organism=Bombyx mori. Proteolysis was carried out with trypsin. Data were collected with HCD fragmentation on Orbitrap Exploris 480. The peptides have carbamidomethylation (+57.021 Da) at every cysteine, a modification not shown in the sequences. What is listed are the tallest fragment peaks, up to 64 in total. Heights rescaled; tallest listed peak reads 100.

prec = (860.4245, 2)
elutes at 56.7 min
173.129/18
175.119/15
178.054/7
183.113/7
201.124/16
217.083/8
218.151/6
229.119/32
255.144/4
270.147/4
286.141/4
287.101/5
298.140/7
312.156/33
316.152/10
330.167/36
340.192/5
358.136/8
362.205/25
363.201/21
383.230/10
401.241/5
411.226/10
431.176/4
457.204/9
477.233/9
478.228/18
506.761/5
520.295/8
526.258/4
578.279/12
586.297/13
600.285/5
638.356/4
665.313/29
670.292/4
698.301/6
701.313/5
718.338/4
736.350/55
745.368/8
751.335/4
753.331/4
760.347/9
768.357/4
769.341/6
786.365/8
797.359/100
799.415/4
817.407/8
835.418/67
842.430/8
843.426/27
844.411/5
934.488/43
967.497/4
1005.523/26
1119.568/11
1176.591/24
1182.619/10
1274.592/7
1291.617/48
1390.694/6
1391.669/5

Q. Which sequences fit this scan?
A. LDTVN(+0.98)GNAVVASTDGSAK
Assignment confidence: very high

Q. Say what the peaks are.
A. a2 at 201.124, internal DT at 217.083, y2 at 218.151, b2 at 229.119, internal N(+0.98)GN at 287.101, internal DTV-H2O at 298.140, b3-H2O at 312.156, internal DTV at 316.152, b3 at 330.167, internal N(+0.98)GNA at 358.136, y4 at 362.205, b4-H2O at 411.226, internal DTVN(+0.98) at 431.176, y5 at 477.233, b5-H2O at 526.258, y6 at 578.279, y7 at 665.313, b7-NH3 at 698.301, y8-H2O at 718.338, y8 at 736.350, b8-H2O at 768.357, b8-NH3 at 769.341, b8 at 786.365, y9-H2O at 817.407, y9 at 835.418, y10 at 934.488, y11 at 1005.523, y12 at 1119.568, y13 at 1176.591, y14-NH3 at 1274.592, y14 at 1291.617, y15 at 1390.694

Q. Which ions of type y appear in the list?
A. y2, y4, y5, y6, y7, y8, y9, y10, y11, y12, y13, y14 and y15.

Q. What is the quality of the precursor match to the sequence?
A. The theoretical value, m/z 860.4234, yields a relative error of +1.3 ppm.